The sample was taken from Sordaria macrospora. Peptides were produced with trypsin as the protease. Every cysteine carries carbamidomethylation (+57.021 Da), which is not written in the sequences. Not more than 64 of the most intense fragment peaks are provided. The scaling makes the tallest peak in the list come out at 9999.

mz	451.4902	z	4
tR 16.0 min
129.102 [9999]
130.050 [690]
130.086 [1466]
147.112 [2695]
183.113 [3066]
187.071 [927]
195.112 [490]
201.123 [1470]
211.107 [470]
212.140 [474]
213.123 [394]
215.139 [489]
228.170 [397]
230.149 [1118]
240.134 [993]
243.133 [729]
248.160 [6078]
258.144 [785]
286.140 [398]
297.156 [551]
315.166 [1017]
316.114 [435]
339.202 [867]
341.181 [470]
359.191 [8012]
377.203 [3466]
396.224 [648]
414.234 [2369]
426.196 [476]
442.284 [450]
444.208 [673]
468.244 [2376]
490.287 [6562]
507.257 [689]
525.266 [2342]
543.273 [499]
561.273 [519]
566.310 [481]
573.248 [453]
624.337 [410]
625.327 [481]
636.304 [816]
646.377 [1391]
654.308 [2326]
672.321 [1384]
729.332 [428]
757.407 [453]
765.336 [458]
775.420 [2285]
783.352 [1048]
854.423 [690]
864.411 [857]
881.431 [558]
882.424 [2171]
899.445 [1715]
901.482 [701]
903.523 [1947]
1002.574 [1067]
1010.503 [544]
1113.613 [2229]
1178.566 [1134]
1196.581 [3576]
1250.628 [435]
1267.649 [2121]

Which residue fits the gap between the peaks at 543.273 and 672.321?
Gap: 129.048 | Match: glutamate (E) | Residue mass: 129.043

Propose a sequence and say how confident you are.
EVKEGEEVKEGVIETK - 0.98

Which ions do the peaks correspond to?
y(1)-H2O+ at 129.10; y(3)-H2O+ at 359.19; y(4)+ at 490.29; y(2)+ at 248.16; b(11)-H2O+ at 1196.58; y(3)+ at 377.20; y(1)+ at 147.11; b(4)-H2O+ at 468.24; internal VKEG at 414.23; b(5)-H2O+ at 525.27; b(6)-H2O+ at 654.31; y(7)+ at 775.42; y(10)-H2O+ at 1113.61; b(8)-H2O+ at 882.42; y(8)+ at 903.52; a(2)+ at 201.12; y(1)-NH3+ at 130.09; y(6)+ at 646.38; b(6)+ at 672.32; y(2)-H2O+ at 230.15; y(9)+ at 1002.57; b(7)-H2O+ at 783.35; internal KEG at 315.17; internal KE-H2O at 240.13; internal EG at 187.07; b(3)-H2O+ at 339.20; internal KE at 258.14; internal IE at 243.13; internal KEGE at 444.21; internal KEG-H2O at 297.16; b(9)-H2O+ at 1010.50; b(5)+ at 543.27; internal IE-CO at 215.14; y(10)++ at 566.31; b(2)-H2O+ at 211.11; y(7)-H2O+ at 757.41; internal EGE at 316.11; internal EGV at 286.14; internal VK at 228.17

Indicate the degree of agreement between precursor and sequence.
m/z (calc) = 451.4900; error = +0.4 ppm.

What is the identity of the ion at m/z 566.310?
Assignment for m/z 566.310: y(10)++, i.e. the last 10 residues (EVKEGVIETK), charge 2+.

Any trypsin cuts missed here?
2 (after K3 and K9).

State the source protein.
Phospholipase/carboxylesterase/thioesterase domain-containing protein (SMACR_08347, A0A8S8ZPJ5), residues 171 to 186.